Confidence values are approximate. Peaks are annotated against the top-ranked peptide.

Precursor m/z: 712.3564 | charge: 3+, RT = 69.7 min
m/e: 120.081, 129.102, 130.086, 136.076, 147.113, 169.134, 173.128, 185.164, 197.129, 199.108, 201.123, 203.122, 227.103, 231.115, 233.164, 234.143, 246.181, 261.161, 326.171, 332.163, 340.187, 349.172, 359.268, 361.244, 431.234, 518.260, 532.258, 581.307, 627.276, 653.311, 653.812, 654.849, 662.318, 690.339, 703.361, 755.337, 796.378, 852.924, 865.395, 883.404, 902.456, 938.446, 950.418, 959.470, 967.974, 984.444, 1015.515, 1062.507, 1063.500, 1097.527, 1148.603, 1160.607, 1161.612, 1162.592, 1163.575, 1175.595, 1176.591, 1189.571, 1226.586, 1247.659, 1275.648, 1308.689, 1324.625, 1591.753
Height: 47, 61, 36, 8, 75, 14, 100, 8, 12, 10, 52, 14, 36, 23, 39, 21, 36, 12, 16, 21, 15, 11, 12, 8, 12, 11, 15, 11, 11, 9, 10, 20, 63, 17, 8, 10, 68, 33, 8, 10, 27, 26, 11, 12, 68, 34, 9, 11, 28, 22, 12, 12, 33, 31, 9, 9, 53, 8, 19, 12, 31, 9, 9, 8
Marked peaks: 147.113 is y1+, 361.244 is y3+, 690.339 is y11++, 1591.753 is y13+, 796.378 is y13++, 852.924 is y14++, 902.456 is y15++, 967.974 is y16++, 201.123 is b2+, 332.163 is b3+, 431.234 is b4+, 938.446 is b16++, 129.102 is y1-H2O+, 130.086 is y1-NH3+, 173.128 is a2+, 326.171 is IPD internal
Leading candidate: TVMVIPDDRMNEIMETLK
P(correct): 90%
Alternatives: none in contention
Chemical formula: C90H155N23O30S3
Theoretical neutral mass: 2134.0472 Da
Precursor error: +0.1 ppm
Bond coverage: 8 of 17
Protein: BRCA2 and CDKN1A-interacting protein (Bccip, Q9CWI3)
Protein positions: 294-311
Species: Mus musculus
Observed mass: 2134.047 Da
Residues whose order the peaks leave open: T1-V2, P6-D7, D8-E15

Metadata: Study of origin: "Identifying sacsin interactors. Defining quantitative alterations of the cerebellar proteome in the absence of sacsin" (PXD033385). The study's record names Homo sapiens and Mus musculus. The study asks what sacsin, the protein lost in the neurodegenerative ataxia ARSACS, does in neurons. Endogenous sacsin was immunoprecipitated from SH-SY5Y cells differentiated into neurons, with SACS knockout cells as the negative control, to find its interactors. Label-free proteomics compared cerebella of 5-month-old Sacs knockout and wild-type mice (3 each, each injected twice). The protease used was trypsin. The experiment used HCD for fragmentation.